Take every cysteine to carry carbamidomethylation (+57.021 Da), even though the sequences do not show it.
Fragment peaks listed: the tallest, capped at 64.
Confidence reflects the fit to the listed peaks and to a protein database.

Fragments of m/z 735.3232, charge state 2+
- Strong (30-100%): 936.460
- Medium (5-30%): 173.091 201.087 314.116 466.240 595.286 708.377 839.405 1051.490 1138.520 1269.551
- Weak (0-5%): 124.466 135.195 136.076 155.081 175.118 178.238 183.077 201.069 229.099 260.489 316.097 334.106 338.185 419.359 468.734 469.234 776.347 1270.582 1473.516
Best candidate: EAMSDPMLEQYR
Confidence: confident
Also possible: none
Modifications: none
Elemental formula: C61H96N16O22S2
Matched intensity: 93%
Backbone bonds with an ion: 10 of 11
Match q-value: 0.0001
Observed mass: 1468.632 Da
Residues the ladder does not order: E1-A2
Identified fragments:
* 175.118 = y1
* 338.185 = y2
* 466.240 = y3
* 595.286 = y4
* 708.377 = y5
* 839.405 = y6
* 936.460 = y7
* 468.734 = y7(2+)
* 1051.490 = y8
* 1138.520 = y9
* 1269.551 = y10
* 201.087 = b2
* 183.077 = b2-H2O
* 314.116 = b3-H2O
* 173.091 = a2
* 229.099 = PM internal
* 316.097 = MSD-H2O internal
* 334.106 = MSD internal
* 136.076 = immonium Y
* 469.234 = y7(2+) M+1

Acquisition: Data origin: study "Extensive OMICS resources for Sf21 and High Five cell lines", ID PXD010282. The study covers Spodoptera frugiperda and Trichoplusia ni. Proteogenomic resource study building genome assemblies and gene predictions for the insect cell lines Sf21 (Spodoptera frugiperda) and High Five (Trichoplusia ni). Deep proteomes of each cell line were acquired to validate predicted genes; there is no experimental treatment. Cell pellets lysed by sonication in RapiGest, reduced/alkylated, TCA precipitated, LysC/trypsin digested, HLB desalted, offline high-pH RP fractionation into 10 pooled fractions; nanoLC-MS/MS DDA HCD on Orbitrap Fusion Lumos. Proteins were digested with trypsin. Charge deconvolution was applied to those fragments whose charge was readable.